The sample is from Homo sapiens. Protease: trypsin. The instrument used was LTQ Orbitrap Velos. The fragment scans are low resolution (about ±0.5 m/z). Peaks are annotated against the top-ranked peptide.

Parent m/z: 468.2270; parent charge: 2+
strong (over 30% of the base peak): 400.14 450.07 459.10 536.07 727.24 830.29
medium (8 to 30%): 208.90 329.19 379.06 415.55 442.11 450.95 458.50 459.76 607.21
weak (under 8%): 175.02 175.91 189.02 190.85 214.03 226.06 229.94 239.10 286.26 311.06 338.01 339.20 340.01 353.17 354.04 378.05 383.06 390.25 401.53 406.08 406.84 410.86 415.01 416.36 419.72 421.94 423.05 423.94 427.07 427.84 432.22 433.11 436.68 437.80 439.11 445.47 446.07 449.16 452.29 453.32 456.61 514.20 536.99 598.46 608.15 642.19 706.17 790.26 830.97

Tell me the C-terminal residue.
It is serine (S).

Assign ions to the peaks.
208.90 (y2); 338.01 (y3); 439.11 (y4); 536.07 (y5); 607.21 (y6); 706.17 (y7); 229.94 (b2); 329.19 (b3); 400.14 (b4); 727.24 (b7); 830.29 (b8); 415.55 (b8^2); 311.06 (b3-H2O); 383.06 (b4-NH3); 459.10 (prec-H2O^2); 536.99 (y5 iso1); 608.15 (y6 iso1)

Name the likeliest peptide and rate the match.
1. KTVAPTECS (99%)

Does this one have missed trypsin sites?
missed=1; after K1.